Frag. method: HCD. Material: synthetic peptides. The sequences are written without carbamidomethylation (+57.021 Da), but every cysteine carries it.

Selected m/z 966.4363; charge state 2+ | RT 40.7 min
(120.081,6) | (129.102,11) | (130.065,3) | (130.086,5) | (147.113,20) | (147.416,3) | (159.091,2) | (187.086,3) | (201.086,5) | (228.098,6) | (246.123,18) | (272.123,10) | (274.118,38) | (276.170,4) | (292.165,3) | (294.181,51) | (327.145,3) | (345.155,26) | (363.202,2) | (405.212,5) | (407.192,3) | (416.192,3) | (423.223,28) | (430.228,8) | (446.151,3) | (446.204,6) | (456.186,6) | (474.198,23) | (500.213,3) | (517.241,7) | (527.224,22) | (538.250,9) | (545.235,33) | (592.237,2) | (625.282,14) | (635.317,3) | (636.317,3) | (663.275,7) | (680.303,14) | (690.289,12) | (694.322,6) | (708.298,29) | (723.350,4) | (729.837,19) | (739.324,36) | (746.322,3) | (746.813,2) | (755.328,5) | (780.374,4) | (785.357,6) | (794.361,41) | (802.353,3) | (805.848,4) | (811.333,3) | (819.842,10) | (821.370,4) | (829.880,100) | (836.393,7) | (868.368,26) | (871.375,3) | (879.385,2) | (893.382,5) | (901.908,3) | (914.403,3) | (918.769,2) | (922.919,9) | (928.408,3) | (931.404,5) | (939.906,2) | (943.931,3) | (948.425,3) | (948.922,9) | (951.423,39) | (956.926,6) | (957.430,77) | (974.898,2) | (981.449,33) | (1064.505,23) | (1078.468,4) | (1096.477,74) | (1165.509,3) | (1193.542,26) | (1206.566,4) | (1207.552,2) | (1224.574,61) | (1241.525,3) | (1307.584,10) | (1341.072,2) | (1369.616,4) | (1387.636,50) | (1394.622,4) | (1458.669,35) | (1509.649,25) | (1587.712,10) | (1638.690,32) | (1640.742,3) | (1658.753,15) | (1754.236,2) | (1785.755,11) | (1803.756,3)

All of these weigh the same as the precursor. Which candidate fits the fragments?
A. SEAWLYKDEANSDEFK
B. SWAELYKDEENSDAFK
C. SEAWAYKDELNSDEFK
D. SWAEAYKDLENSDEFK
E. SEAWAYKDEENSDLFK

D fits best.

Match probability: 0.99
Peak assignments: imm(F) 120.081; y1-H2O 129.102; y1-NH3 130.086; y1 147.113; imm(W) 159.091; int(AE) 201.086; a2 246.123; int(AEA) 272.123; b2 274.118; y2-H2O 276.170; int(YK) 292.165; y2 294.181; b3-H2O 327.145; b3 345.155; int(AYK) 363.202; y3-H2O 405.212; int(YKD) 407.192; y3 423.223; int(ENSD) 446.151; a4 446.204; b4-H2O 456.186; b4 474.198; a5 517.241; b5-H2O 527.224; y4 538.250; b5 545.235; y5 625.282; a6 680.303; b6-H2O 690.289; y11²⁺ 694.322; b6 708.298; y12²⁺ 729.837; y6 739.324; b13-H2O²⁺ 746.322; b13-NH3²⁺ 746.813; b13²⁺ 755.328; y13-H2O²⁺ 785.357; y13²⁺ 794.361; b14-NH3²⁺ 811.333; b14²⁺ 819.842; y14-NH3²⁺ 821.370; y14²⁺ 829.880; b7 836.393; y7 868.368; b15²⁺ 893.382; y15-NH3²⁺ 914.403; y15²⁺ 922.919; b8 951.423; precursor-H2O²⁺ 957.430; y8 981.449; b9 1064.505; y9-H2O 1078.468; y9 1096.477; b10 1193.542; y10-H2O 1206.566; y10-NH3 1207.552; y10 1224.574; b11 1307.584; y11-H2O 1369.616; y11 1387.636; b12 1394.622; y12 1458.669; b13 1509.649; y13 1587.712; b14 1638.690; y14-H2O 1640.742; y14 1658.753; b15 1785.755